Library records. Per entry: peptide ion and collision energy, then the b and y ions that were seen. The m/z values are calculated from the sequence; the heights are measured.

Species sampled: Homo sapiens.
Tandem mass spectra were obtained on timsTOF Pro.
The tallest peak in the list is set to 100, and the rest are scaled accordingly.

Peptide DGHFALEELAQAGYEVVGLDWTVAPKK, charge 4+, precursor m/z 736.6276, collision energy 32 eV
310.115	37	b(3)
372.261	50	y(3)
450.198	65	b(8)²⁺
506.740	52	b(9)²⁺
557.816	100	y(10)²⁺
607.351	56	y(11)²⁺
656.885	35	y(12)²⁺
770.347	45	b(7)
829.493	39	y(7)
831.448	8	y(15)²⁺
866.967	36	y(16)²⁺
899.389	52	b(8)
930.996	48	y(17)²⁺
944.520	11	y(8)
966.515	31	y(18)²⁺
1012.473	33	b(9)
1213.694	30	y(11)

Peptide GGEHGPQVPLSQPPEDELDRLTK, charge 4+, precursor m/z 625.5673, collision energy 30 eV
381.152	63	b(4)
381.680	62	b(8)²⁺
430.206	58	b(9)²⁺
437.753	87	y(7)²⁺
438.173	43	b(5)
486.749	92	b(10)²⁺
495.267	76	y(8)²⁺
535.226	83	b(6)
559.788	81	y(9)²⁺
594.294	31	b(12)²⁺
608.314	64	y(10)²⁺
632.373	59	y(5)
656.841	96	y(11)²⁺
663.285	80	b(7)
691.347	100	b(14)²⁺
720.870	74	y(12)²⁺
745.457	45	y(6)
755.868	77	b(15)²⁺
762.353	41	b(8)
764.386	85	y(13)²⁺
820.928	67	y(14)²⁺
869.455	65	y(15)²⁺
874.499	85	y(7)
918.989	38	y(16)²⁺
989.526	18	y(8)
1118.569	47	y(9)
1187.580	50	b(12)
1215.622	38	y(10)
1312.674	14	y(11)

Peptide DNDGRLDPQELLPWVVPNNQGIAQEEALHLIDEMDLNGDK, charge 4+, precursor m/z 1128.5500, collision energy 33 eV
627.292	65	b(11)²⁺
683.833	59	b(12)²⁺
732.360	54	b(13)²⁺
874.934	79	b(15)²⁺
924.468	100	b(16)²⁺
1332.632	84	y(24)²⁺
1366.660	64	b(12)
1382.166	31	y(25)²⁺

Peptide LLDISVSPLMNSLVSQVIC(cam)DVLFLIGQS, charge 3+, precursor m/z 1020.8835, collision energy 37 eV
234.108	100	y(2)
291.130	54	y(3)
342.202	98	b(3)
404.214	79	y(4)
455.286	77	b(4)
517.298	54	y(5)
542.318	89	b(5)
641.387	94	b(6)
664.366	66	y(6)
1183.639	23	b(11)
1264.661	61	y(11)

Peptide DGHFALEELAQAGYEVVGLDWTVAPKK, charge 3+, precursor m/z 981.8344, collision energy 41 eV
310.115	77	b(3)
372.261	55	y(3)
443.298	55	y(4)
457.183	46	b(4)
528.220	92	b(5)
542.259	89	b(10)²⁺
606.288	95	b(11)²⁺
641.807	60	b(12)²⁺
643.414	81	y(6)
670.318	97	b(13)²⁺
751.849	100	b(14)²⁺
770.347	90	b(7)
829.493	50	y(7)
865.905	73	b(16)²⁺
899.389	26	b(8)
944.520	94	y(8)
1114.625	50	y(10)
1152.099	46	y(21)²⁺
1213.694	8	y(11)
1339.628	37	b(13)
1631.734	18	b(15)
1661.890	34	y(15)

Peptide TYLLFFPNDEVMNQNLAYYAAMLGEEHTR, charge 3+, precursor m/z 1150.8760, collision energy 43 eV
378.202	67	b(3)
491.286	39	b(4)
542.268	100	y(4)
638.355	46	b(5)
639.301	70	y(11)²⁺
785.423	57	b(6)
841.416	15	y(7)
869.914	68	y(15)²⁺
972.457	22	y(8)
1114.531	24	y(10)
1333.602	27	y(23)²⁺
1480.671	20	y(25)²⁺

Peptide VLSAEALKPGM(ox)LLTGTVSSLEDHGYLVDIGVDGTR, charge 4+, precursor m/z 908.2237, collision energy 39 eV
300.192	32	b(3)
333.188	22	y(3)
500.271	47	b(5)
557.302	50	b(11)²⁺
571.309	45	b(6)
604.305	55	y(6)
613.844	100	b(12)²⁺
670.386	53	b(13)²⁺
684.393	26	b(7)
717.389	89	y(7)
749.421	75	b(15)²⁺
812.488	33	b(8)
832.416	58	y(8)
966.562	56	b(10)
966.969	81	y(18)²⁺
1067.027	69	y(20)²⁺
1095.537	61	y(21)²⁺
1146.061	38	y(22)²⁺
1202.603	50	y(23)²⁺
1339.765	25	b(13)
1361.174	56	y(26)²⁺

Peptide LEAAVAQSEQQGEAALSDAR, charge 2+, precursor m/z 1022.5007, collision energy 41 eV
243.134	28	b(2)
246.156	21	y(2)
314.171	40	b(3)
361.183	56	y(3)
385.208	14	b(4)
448.215	47	y(4)
484.277	70	b(5)
555.314	53	b(6)
561.299	100	y(5)
632.336	30	y(6)
683.372	89	b(7)
703.373	56	y(7)
770.404	39	b(8)
832.416	12	y(8)
889.437	34	y(9)
899.447	36	b(9)
1017.496	30	y(10)
1027.505	27	b(10)
1145.555	24	y(11)
1155.564	9	b(11)
1212.585	9	b(12)
1274.597	7	y(12)
1341.628	11	b(13)
1361.629	14	y(13)
1412.665	19	b(14)
1483.702	5	b(15)
1489.688	12	y(14)
1560.725	2	y(15)
1596.786	10	b(16)
1659.793	4	y(16)

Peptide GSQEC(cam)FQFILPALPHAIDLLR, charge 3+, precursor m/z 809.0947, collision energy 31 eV
402.162	36	b(4)
419.251	53	y(7)²⁺
467.777	42	y(8)²⁺
524.319	59	y(9)²⁺
562.193	100	b(5)
608.364	47	y(11)²⁺
664.906	51	y(12)²⁺
709.261	38	b(6)
721.448	47	y(13)²⁺
794.982	30	y(14)²⁺
837.320	17	b(7)
859.012	30	y(15)²⁺
932.546	36	y(16)²⁺
934.547	45	y(8)
955.485	31	b(17)²⁺
1012.561	52	y(17)²⁺
1077.082	26	y(18)²⁺
1097.472	53	b(9)
1118.668	9	y(10)
1210.556	50	b(10)
1215.721	24	y(11)

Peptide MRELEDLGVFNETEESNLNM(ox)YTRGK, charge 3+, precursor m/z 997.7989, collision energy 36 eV
844.383	88	y(14)²⁺
901.405	87	y(15)²⁺
940.423	55	b(16)²⁺
997.444	100	b(17)²⁺
998.509	98	y(8)
1024.473	67	y(17)²⁺
1184.525	60	b(20)²⁺
1266.057	37	b(21)²⁺
1288.103	56	y(22)²⁺

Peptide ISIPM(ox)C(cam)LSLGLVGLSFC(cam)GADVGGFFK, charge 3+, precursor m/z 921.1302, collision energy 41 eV
441.250	64	y(3)
498.271	51	y(4)
529.242	100	y(10)²⁺
555.293	39	y(5)
602.776	33	y(11)²⁺
654.361	60	y(6)
769.388	86	y(7)
831.410	41	b(7)
897.446	17	y(9)
918.442	90	b(8)
922.474	9	y(18)²⁺
1031.526	36	b(9)
1057.477	72	y(10)
1088.548	22	b(10)
1201.632	62	b(11)
1204.546	24	y(11)
1291.578	35	y(12)